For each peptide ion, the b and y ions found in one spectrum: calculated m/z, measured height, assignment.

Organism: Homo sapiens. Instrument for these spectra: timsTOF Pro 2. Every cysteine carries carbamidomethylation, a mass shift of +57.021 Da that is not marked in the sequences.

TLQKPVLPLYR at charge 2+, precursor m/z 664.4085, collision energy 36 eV
343.20 33 b3
548.32 34 y4
568.35 21 b5
661.40 28 y5
760.47 6 y6
857.52 100 y7
985.62 33 y8
1113.68 28 y9

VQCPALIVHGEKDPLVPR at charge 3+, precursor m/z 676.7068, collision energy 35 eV
272.17 35 y2
388.16 95 b3
505.79 56 y9^2+
574.31 84 y10^2+
581.38 16 y5
623.85 33 y11^2+
680.39 100 y12^2+
696.40 98 y6
772.45 16 y14^2+
820.98 94 y15^2+
900.99 16 y16^2+
1010.56 16 y9
1359.77 16 y12

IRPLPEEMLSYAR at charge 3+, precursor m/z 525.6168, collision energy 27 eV
246.16 38 y2
270.19 27 b2
353.72 10 b6^2+
409.22 8 y3
418.24 75 b7^2+
480.33 100 b4
496.25 48 y4
548.26 46 y9^2+
609.34 36 y5
706.42 54 b6
740.38 32 y6
835.47 92 b7
869.42 25 y7
966.51 28 b8

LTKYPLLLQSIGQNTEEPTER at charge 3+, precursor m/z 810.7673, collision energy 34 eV
358.72 67 b6^2+
471.80 43 b8^2+
502.26 64 y4
552.25 81 y9^2+
579.35 56 b10^2+
580.76 43 y10^2+
631.30 53 y5
637.30 90 y11^2+
680.82 28 y12^2+
716.43 39 b6
728.43 35 b13^2+
760.35 100 y6
785.45 40 b14^2+
801.39 33 y14^2+
829.52 31 b7
861.39 31 y7
942.60 15 b8
963.00 42 y17^2+
975.44 74 y8
1103.50 53 y9
1160.52 47 y10
1270.78 57 b11
1360.63 29 y12

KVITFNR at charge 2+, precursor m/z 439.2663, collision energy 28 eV
341.25 6 b3
436.23 5 y3
442.30 4 b4
537.28 52 y4
650.36 100 y5
749.43 25 y6

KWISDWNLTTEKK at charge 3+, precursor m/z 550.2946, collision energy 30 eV
404.25 79 y3
428.27 29 b3
505.30 64 y4
515.30 60 b4
522.27 79 b8^2+
567.79 26 y9^2+
606.35 53 y5
611.31 100 y10^2+
630.32 38 b5
719.43 55 y6
816.40 48 b6
833.47 32 y7
930.45 13 b7
1019.55 29 y8

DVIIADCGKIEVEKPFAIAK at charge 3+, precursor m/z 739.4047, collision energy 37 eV
215.10 100 b2
328.19 48 b3
331.23 25 y3
402.27 56 y4
441.27 27 b4
512.31 53 b5
566.32 43 y10^2+
646.39 39 y6
774.49 30 y7
795.44 41 y14^2+
852.95 38 y15^2+
888.47 44 y16^2+
903.53 21 y8
945.01 21 y17^2+
1001.56 8 y18^2+
1244.72 20 y11